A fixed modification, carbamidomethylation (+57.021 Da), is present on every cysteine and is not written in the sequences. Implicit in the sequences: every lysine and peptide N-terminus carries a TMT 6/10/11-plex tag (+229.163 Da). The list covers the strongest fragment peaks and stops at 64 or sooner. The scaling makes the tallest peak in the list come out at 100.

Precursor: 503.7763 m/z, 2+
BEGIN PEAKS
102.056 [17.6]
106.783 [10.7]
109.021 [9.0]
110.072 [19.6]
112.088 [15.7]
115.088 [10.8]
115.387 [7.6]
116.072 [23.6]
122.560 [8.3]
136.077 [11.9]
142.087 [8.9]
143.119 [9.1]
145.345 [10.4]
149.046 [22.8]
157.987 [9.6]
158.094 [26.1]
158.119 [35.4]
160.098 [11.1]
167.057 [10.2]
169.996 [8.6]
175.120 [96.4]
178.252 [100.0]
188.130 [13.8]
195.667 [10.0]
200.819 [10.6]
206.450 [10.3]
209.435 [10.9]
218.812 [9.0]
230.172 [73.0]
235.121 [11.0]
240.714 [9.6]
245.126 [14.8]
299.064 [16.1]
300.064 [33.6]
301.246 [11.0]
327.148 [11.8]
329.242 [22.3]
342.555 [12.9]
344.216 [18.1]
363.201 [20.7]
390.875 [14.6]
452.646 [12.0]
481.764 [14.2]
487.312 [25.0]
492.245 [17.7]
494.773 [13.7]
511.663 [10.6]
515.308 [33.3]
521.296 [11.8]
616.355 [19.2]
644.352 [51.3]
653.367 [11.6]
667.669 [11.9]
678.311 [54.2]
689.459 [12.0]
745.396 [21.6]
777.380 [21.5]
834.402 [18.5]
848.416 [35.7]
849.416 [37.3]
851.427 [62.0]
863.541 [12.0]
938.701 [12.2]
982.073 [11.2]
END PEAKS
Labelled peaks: 175.120 [y1+]; 363.201 [y3+]; 492.245 [y4+]; 678.311 [y6+]; 329.242 [b1+]; 515.308 [b3+]; 644.352 [b4+]; 745.396 [b5+]; 158.094 [y1-NH3+]; 245.126 [y2-NH3+]; 301.246 [a1+]; 487.312 [a3+]; 616.355 [a4+]; 494.773 [precursor-H2O++]; 102.056 [immonium E]; 112.088 [immonium R-NH3]; 230.172 [tag ion]
Interpretation: VGEETSR (prob. 0.95)
Molecular formula: C38[13C]4H72N11[15N]O16; Theoretical neutral mass: 1005.5294 Da; Precursor error: +8.6 ppm; Intensity explained: 40%; Backbone bonds with an ion: 5 of 6; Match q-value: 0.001; From protein: Adenine DNA glycosylase (Dhaf_4428, B8FVN1); Residues the ladder does not order: G2-E3

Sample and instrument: The biological material was derived from Desulfitobacterium hafniense DCB-2. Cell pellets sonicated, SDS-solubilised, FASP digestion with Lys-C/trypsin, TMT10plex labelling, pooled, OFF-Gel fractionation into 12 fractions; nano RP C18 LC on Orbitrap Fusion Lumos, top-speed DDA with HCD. Recorded for this sample: strain: DCB-2; material: cells; extract: OFF-Gel peptide fraction; fraction: 02. The protease here was trypsin. The spectra come from Orbitrap Fusion Lumos, and fragmentation was by HCD.